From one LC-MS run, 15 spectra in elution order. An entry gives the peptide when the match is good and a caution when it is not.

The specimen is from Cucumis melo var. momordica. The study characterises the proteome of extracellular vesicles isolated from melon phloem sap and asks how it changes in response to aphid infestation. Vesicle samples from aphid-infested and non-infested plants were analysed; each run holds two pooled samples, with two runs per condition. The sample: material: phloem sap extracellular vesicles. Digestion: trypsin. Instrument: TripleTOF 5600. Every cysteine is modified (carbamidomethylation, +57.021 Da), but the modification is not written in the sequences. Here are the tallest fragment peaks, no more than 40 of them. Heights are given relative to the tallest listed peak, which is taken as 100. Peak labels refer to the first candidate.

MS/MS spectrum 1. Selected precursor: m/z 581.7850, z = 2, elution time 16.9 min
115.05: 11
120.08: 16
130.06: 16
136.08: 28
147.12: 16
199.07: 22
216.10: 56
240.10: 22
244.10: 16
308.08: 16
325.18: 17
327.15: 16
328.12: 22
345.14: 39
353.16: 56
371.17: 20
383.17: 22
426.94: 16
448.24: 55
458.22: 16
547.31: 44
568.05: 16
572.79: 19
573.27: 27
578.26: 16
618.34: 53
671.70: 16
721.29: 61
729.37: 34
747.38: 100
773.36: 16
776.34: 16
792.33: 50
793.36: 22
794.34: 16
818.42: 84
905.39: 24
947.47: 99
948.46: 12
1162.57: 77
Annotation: y4 (448.24), y5 +V (547.31), y6 +A (618.34), y7 +E (747.38), y8 +A (818.42), y9 +E (947.47), b2 +TN (216.10), b3 +E (345.14), y7-H2O (729.37), b2-NH3 (199.07), b3-NH3 (328.12), precursor-H2O^2 (572.79), precursor-NH3^2 (573.27)
Likeliest peptide: TNEAEAVETAK
Estimated confidence: firm
Competing matches: none
Explained intensity: 50%
Cleavages seen: 6 of 10

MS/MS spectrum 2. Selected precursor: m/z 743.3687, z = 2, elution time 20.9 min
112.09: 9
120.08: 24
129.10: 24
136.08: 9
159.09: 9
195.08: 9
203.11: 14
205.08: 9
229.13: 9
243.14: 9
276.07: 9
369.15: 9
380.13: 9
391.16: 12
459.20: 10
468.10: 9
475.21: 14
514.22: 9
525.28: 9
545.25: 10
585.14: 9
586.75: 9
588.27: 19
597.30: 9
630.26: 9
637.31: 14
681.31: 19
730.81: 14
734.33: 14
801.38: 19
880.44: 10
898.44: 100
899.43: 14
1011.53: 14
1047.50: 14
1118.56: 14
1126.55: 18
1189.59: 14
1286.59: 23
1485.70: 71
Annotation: y6 (801.38), y7 +P (898.44), y8 +I (1011.53), y9 +D (1126.55), y10 +C (1286.59), b4 (475.21), b5 +I (588.27), y7-H2O (880.44), imm R-NH3 (112.09), imm F (120.08)
Likeliest peptide: AKCDIPFSYTQR
Estimated confidence: good
Competing matches: none
Explained intensity: 38%
Cleavages seen: 5 of 11

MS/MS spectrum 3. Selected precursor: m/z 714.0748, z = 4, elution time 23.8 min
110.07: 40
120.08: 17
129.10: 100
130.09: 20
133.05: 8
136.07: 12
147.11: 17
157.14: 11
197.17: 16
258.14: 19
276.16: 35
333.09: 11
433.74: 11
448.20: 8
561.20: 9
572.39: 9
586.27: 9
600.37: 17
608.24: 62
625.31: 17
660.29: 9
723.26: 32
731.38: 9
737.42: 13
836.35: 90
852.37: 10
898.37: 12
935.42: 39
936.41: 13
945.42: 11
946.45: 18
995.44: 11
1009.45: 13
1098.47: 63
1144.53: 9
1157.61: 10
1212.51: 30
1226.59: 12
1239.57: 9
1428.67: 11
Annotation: y1 +K (147.11), y2 +E (276.16), y4 +GD (448.20), y5 +C (608.24), y6 +D (723.26), y7 +L (836.35), y8 +V (935.42), y9 +Y (1098.47), y10 +N (1212.51), y22^3 (852.37), b6 (600.37), b7 +H (737.42), b8^2 +E (433.74), y1-H2O (129.10), y1-NH3 (130.09), y2-H2O (258.14), int. DCG (333.09), imm H (110.07), imm Y (136.07)
Likeliest peptide: KIGTSIHEVGM[Oxidation]GYDHNYVLDCGDEK
Estimated confidence: firm
Competing matches: none
Explained intensity: 72%
Cleavages seen: 13 of 24

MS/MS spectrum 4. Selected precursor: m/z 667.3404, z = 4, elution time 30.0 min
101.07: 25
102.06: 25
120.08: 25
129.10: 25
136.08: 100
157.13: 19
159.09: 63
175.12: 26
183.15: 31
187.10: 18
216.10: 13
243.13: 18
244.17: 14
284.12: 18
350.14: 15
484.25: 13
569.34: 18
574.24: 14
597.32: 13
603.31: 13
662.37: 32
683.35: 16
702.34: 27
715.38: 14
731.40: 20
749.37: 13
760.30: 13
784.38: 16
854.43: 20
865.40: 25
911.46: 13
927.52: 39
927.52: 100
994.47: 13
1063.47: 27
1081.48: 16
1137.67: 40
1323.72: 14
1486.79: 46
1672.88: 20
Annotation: y1 +R (175.12), y5 (603.31), y6 +K (731.40), y8 +PV (927.52), y10 +PI (1137.67), y10^2 (569.34), y12 +GE (1323.72), y12^2 (662.37), y13 +Y (1486.79), y15 +SV (1672.88), b7 (702.34), b8 +Y (865.40), b10 +ES (1081.48), b10-H2O (1063.47), int. GEP (284.12), int. YGE (350.14), imm E (102.06), imm Y (136.08)
Likeliest peptide: AKSEATNYESVYGEPIPVKELADR
Estimated confidence: good
Competing matches: none
Explained intensity: 56%
Cleavages seen: 11 of 23
Protein's organism: Cucumis melo

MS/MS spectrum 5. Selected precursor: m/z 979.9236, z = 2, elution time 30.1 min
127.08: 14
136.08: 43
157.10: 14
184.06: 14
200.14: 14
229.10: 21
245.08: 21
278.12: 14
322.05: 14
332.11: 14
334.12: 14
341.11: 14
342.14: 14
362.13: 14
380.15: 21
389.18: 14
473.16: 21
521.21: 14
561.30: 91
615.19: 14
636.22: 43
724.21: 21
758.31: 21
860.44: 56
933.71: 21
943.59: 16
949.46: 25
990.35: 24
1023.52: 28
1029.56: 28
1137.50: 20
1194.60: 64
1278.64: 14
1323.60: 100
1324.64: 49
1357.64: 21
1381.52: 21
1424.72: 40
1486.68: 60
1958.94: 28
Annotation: y4 (561.30), y7 +EAV (860.44), y8 +Y (1023.52), y10 +GN (1194.60), y11 +E (1323.60), y12 +Y (1486.68), b2 +DE (245.08), b4 +NN (473.16), b5 +Y (636.22), b3-H2O (341.11), b12-NH3 (1381.52), imm Y (136.08)
Likeliest peptide: DENNYEGNYEAVVWEK
Estimated confidence: good
Competing matches: none
Explained intensity: 50%
Cleavages seen: 7 of 15
Protein's organism: Cucumis melo

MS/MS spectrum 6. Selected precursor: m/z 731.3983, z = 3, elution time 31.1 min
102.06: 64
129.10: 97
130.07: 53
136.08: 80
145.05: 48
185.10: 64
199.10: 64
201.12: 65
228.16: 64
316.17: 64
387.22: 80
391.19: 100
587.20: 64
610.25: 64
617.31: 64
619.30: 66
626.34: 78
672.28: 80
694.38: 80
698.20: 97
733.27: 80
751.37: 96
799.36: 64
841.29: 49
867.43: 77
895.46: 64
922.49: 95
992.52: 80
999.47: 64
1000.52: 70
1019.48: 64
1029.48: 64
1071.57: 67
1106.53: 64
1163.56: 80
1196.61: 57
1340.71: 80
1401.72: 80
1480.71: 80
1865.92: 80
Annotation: none made
Likeliest peptide: unassigned

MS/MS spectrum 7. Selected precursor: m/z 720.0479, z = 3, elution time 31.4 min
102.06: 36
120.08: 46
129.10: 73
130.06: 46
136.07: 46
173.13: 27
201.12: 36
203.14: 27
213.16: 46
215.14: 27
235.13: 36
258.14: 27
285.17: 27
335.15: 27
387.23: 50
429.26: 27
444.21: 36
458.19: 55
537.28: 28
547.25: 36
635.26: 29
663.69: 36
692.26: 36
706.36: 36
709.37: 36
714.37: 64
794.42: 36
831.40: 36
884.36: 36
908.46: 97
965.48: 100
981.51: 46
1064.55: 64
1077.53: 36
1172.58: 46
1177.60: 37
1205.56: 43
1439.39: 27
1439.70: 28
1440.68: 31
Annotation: y5 (537.28), y8 +VSA (794.42), y10 +GG (908.46), y11 +G (965.48), y12 +V (1064.55), b4 (444.21), b8 (981.51), precursor-NH3^3 (714.37), int. VSA (258.14), imm F (120.08), imm Y (136.07)
Likeliest peptide: [Acetyl]-ADKSFKYVIVGGGVSAGYAAR
Estimated confidence: good
Competing matches: none
Explained intensity: 35%
Cleavages seen: 7 of 20
Protein's organism: Cucumis melo

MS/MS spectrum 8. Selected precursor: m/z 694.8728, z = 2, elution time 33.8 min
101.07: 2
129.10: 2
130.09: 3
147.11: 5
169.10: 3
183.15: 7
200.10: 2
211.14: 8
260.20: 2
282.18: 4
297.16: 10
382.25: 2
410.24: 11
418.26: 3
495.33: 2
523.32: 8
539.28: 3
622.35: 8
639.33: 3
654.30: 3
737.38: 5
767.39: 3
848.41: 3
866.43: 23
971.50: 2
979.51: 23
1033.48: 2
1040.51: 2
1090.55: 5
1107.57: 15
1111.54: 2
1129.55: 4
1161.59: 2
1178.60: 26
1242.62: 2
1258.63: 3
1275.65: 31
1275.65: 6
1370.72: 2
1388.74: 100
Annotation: y1 +K (147.11), y2 +L (260.20), y4 +SA (418.26), y6 +GF (622.35), y7 +D (737.38), y8 +E (866.43), y9 +I (979.51), y10 +Q (1107.57), y11 +A (1178.60), y12 +P (1275.65), b2 +LP (211.14), b3 +A (282.18), b4 +Q (410.24), b5 +I (523.32), b7 +ED (767.39), b9 +GF (971.50), b11 +SA (1129.55), b12 +L (1242.62), y1-H2O (129.10), y1-NH3 (130.09), y8-H2O (848.41), y10-NH3 (1090.55), y11-NH3 (1161.59), y12-NH3 (1258.63), b10-H2O (1040.51), b11-H2O (1111.54), a2 (183.15), a4 (382.25), a5 (495.33), precursor (1388.74), int. PA (169.10), int. AQ (200.10), int. PAQ (297.16), int. PAQIE (539.28), imm Q (101.07)
Likeliest peptide: LPAQIEDGFSALK
Estimated confidence: firm
Competing matches: none
Explained intensity: 88%
Cleavages seen: 10 of 12
Protein's organism: Cucumis melo

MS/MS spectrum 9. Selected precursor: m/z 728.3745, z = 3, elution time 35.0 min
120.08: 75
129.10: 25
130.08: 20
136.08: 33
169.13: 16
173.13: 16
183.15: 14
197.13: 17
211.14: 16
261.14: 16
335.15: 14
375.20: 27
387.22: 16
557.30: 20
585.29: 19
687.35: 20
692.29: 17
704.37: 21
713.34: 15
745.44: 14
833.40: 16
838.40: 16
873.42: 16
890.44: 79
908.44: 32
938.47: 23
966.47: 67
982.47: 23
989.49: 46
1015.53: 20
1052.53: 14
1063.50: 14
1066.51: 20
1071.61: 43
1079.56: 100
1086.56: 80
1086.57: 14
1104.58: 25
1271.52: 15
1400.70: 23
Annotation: y3 +NNK (375.20), y8 (908.44), y10 +PV (1104.58), b8 (966.47), b9 +L (1079.56), y1-H2O (129.10), y5-H2O (557.30), y6-H2O (704.37), y7-H2O (833.40), y8-H2O (890.44), y9-H2O (989.49), y10-H2O (1086.56), int. PV-CO (169.13), int. PV (197.13), int. PI (211.14), imm F (120.08)
Likeliest peptide: KPIGM[Oxidation]FFELPVGEFTVNNK
Estimated confidence: tentative
Competing matches: none

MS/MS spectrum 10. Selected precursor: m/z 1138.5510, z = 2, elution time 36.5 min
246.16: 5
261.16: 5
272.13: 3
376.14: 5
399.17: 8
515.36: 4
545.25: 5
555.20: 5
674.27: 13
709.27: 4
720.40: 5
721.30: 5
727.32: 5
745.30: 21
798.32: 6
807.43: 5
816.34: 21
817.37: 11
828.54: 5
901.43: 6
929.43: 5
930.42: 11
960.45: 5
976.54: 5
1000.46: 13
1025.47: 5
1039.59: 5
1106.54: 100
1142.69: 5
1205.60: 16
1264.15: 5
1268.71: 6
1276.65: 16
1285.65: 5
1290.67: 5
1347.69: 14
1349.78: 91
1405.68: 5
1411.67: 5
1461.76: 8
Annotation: y6 (720.40), y7 +S (807.43), y10 +PSD (1106.54), y11 +V (1205.60), y12 +A (1276.65), y13 +A (1347.69), b6 (674.27), b7 +A (745.30), b8 +A (816.34), b9 +L (929.43), b10 +A (1000.46), b8-H2O (798.32), a9 (901.43), int. IF (261.16)
Likeliest peptide: [Acetyl]-ASSEQEAALAAVPSDSPTIFDK
Estimated confidence: good
Competing matches: none
Explained intensity: 52%
Cleavages seen: 9 of 21
Protein's organism: Cucumis melo

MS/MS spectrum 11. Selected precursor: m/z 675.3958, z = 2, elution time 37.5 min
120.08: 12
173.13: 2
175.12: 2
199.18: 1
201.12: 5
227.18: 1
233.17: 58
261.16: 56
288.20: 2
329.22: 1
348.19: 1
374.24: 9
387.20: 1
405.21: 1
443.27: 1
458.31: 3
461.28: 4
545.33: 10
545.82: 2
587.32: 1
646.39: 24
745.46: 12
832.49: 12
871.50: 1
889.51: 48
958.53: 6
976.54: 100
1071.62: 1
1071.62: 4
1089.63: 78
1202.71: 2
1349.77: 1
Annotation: y1 +R (175.12), y2 +L (288.20), y4 +GI (458.31), y6 +TS (646.39), y7 +V (745.46), y8 +S (832.49), y9 +G (889.51), y10 +S (976.54), y11 +I (1089.63), y12 +I (1202.71), b2 +FI (261.16), b3 +I (374.24), b4 +S (461.28), y9-H2O (871.50), y10-H2O (958.53), y11-H2O (1071.62), b4-H2O (443.27), b6-H2O (587.32), a2 (233.17), int. IS-CO (173.13), int. II-CO (199.18), int. IS (201.12), int. II (227.18), imm F (120.08)
Likeliest peptide: FIISGSVTSGILR
Estimated confidence: firm
Competing matches: none
Explained intensity: 95%
Cleavages seen: 10 of 12
Protein's organism: Cucumis melo

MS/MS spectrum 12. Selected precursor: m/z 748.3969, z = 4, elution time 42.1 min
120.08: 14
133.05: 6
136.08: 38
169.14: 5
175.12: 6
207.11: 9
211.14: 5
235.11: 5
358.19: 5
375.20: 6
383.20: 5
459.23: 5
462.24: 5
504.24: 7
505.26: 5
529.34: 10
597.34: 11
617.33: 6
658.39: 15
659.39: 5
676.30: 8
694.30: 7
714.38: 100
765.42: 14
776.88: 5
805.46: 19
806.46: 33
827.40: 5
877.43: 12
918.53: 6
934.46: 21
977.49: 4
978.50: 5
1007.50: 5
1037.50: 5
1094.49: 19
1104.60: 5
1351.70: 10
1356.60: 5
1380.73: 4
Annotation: y1 +R (175.12), y4 +LIQ (529.34), y6 +FE (805.46), y7 +I (918.53), b11-H2O (977.49), imm F (120.08), imm Y (136.08), b11-H2O M+1 (978.50)
Likeliest peptide: EPGPVKGGSSVIAFAKDPDGYIFELIQR
Estimated confidence: tentative
Competing matches: none

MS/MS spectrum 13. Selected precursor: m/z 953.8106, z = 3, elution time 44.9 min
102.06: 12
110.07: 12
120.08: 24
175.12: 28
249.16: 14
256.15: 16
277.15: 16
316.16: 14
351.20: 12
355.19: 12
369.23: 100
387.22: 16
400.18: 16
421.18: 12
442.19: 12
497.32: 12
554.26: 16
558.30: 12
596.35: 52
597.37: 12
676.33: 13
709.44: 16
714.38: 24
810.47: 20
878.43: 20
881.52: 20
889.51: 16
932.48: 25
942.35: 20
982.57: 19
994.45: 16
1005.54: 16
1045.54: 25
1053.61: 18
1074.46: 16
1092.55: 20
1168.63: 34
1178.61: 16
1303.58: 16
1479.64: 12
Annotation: y1 +R (175.12), y3 +PP (369.23), y6 +GAV (596.35), y7 +L (709.44), y8 +T (810.47), y9 +A (881.52), y10 +T (982.57), y11 +A (1053.61), y12 +D (1168.63), y20^2 (1092.55), b2 +YI (277.15), b6 (676.33), b12 (1479.64), a2 (249.16), int. TATL (387.22), int. PSNT (400.18), imm F (120.08)
Likeliest peptide: YIPSNTFSYYDQVLDATATLGAVPPR
Estimated confidence: good
Competing matches: none
Explained intensity: 55%
Cleavages seen: 12 of 25
Protein's organism: Cucumis melo

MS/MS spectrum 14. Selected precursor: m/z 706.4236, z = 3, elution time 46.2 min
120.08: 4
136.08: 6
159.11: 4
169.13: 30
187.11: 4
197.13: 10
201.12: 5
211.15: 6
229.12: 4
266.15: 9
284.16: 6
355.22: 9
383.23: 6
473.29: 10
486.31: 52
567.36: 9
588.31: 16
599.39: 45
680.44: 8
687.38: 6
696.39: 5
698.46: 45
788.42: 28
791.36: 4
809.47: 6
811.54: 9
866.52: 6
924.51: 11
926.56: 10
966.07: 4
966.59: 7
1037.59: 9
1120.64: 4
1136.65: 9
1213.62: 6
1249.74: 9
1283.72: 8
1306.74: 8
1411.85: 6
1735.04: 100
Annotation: y4 (486.31), y5 +I (599.39), y6 +V (698.46), y7 +I (811.54), y8 +D (926.56), y11 +DEL (1283.72), y15 (1735.04), y17^2 +PV (966.07), b2 +VS (187.11), b3 +P (284.16), b4 +V (383.23), b12 (1306.74), y6-H2O (680.44), b3-H2O (266.15), a2 (159.11), int. PV-CO (169.13), int. PV (197.13), int. PL (211.15), int. PLLKDE (696.39)
Likeliest peptide: VSPVPLLKDELDIVIPTIR
Estimated confidence: firm
Competing matches: none
Explained intensity: 68%
Cleavages seen: 9 of 18
Protein's organism: Cucumis melo

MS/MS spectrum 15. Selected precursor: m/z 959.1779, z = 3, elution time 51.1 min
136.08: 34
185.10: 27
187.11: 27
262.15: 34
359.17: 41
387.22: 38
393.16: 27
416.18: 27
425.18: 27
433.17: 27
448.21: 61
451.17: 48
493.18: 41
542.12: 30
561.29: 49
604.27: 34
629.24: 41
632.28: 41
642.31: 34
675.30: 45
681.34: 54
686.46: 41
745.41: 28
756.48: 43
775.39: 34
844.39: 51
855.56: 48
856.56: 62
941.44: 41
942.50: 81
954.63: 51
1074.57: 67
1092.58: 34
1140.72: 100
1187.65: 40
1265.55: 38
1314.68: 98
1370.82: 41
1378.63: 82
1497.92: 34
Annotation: y9 (855.56), y10 +V (954.63), y12 +SV (1140.72), y16 (1497.92), b6 (675.30), b11 (1265.55), b12 +I (1378.63), y22-NH3^2 (1092.58), imm Y (136.08)
Likeliest peptide: YSSSHLVFNDDIQGTASVVVAGLLAALK
Estimated confidence: tentative
Competing matches: none